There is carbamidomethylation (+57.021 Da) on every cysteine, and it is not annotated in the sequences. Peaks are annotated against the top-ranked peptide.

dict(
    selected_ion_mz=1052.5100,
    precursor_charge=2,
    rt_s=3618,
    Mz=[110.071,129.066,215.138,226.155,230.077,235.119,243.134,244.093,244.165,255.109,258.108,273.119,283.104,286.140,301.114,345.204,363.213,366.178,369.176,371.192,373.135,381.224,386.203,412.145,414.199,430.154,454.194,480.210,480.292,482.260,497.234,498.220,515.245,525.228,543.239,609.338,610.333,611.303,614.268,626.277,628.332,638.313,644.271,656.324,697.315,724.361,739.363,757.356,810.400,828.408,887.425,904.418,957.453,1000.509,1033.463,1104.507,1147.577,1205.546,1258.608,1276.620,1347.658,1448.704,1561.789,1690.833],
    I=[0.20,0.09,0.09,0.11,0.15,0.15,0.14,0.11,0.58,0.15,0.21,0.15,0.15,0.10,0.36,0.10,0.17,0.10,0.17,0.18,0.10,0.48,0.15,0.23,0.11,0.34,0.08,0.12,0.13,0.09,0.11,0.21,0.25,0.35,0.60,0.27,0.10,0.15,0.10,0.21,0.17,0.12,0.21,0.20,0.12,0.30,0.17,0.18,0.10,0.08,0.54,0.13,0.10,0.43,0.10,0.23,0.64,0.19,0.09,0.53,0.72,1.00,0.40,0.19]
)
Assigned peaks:
244.165: y2 +PK
381.224: y3 +H
480.292: y4 +V
609.338: y5 +E
724.361: y6 +D
887.425: y7 +Y
1000.509: y8 +L
1147.577: y9 +F
1276.620: y10 +E
1347.658: y11 +A
1448.704: y12 +T
1561.789: y13 +L
1690.833: y14 +E
286.140: b3 +IGD
414.199: b5 +GA
543.239: b6 +E
656.324: b7 +L
828.408: b9 +TA
957.453: b10 +E
226.155: y2-H2O
363.213: y3-H2O
1258.608: y10-H2O
525.228: b6-H2O
638.313: b7-H2O
739.363: b8-H2O
810.400: b9-H2O
386.203: a5
515.245: a6
628.332: a7
129.066: int GA
215.138: int LT
230.077: int GDG
235.119: int HP
243.134: int EL
244.093: int DGA
258.108: int GAE
301.114: int GDGA
366.178: int EVH
371.192: int GAEL
373.135: int DGAE
110.071: imm H
Top hit: IGDGAELTAEFLYDEVHPK (99%)
Chemical formula: C95H142N22O32; Calculated mass: 2103.0161 Da; Precursor error: -5.0 ppm; Share of listed intensity explained: 75%; Bonds covered: 14 of 18; Protein match: Twinfilin-2 (TWF2, Q6IBS0); Protein positions: 297-315; Species: Homo sapiens; Neutral mass: 2103.005 Da

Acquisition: The sample was obtained from Homo sapiens. Fragmentation method: HCD.